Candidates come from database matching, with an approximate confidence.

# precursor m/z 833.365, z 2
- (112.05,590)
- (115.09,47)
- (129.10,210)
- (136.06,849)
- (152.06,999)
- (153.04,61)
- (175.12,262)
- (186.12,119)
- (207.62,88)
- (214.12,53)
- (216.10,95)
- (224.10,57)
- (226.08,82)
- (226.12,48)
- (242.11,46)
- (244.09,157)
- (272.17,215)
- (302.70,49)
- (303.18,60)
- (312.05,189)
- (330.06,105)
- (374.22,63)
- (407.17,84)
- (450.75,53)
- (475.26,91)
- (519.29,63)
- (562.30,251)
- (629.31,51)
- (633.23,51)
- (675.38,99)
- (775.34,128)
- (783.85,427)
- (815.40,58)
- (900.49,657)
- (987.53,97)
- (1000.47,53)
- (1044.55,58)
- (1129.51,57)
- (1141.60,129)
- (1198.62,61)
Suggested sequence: NEGS[Phospho]GPGSPQLSTAQR [very high, 99%]
Theoretical neutral mass: 1664.7155 Da
Share of listed intensity explained: 34%
Protein match: TATA element modulatory factor 1 TATA binding domain-containing protein (NCU02968, Q1K951)
Peak annotations:
175.12	y1
216.10	a2
224.10	int(PGS-H2O)
226.08	b2-H2O
242.11	int(PGS)
244.09	b2
303.18	y2
374.22	y3
450.75	y8^2
475.26	y4
562.30	y5
675.38	y6
900.49	y8
987.53	y9
1044.55	y10
1141.60	y11
1198.62	y12

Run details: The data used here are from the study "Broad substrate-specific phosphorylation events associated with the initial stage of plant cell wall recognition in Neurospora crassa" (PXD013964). Derived from Neurospora crassa. Digestion was done with trypsin. Mass spectrometer: Q Exactive.